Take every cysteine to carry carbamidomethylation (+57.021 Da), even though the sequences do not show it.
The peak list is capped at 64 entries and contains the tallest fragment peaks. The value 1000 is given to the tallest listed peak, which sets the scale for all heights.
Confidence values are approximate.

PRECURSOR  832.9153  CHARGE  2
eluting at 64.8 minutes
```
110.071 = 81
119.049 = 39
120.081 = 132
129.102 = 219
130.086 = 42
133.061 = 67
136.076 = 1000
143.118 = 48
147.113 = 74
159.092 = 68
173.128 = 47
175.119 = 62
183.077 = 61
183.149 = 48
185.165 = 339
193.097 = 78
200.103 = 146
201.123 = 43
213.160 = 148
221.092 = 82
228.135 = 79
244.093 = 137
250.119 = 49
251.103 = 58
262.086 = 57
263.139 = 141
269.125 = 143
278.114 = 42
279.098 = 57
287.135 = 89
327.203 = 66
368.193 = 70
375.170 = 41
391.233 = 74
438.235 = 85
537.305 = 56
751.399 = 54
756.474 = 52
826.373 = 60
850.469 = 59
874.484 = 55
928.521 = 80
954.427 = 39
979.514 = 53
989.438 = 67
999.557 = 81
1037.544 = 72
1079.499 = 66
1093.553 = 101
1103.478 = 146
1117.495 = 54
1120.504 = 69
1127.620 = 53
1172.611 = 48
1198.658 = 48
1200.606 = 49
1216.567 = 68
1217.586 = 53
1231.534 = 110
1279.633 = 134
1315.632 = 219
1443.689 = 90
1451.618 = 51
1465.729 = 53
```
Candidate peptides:
1. AQSVWNEVDVVAGYK - 99%
Modifications: none; Chemical formula: C75H113N19O24; Theoretical neutral mass: 1663.8206 Da; Precursor mass error: -2.7 ppm; Share of listed intensity explained: 43%; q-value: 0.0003; Order not fixed by the main ion series: A1-Q2, D9-V10, A12-Y14
Marked peaks: 136.08 = imm. Y, 129.10 = y1-H2O, 200.10 = b2, 269.13 = b3-H2O, 1279.63 = y11, 1093.55 = y10, 287.14 = b3, 438.24 = y4, 228.14 = internal VAG, 147.11 = y1, 368.19 = b4-H2O, 159.09 = imm. W, 327.20 = internal VVAG, 183.08 = b2-NH3, 850.47 = y8, 537.31 = y5, 751.40 = y7, 979.51 = y9, 1465.73 = y13, 130.09 = y1-NH3

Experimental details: The digesting enzyme was trypsin. Instrument = Orbitrap Exploris 480; fragmentation = HCD.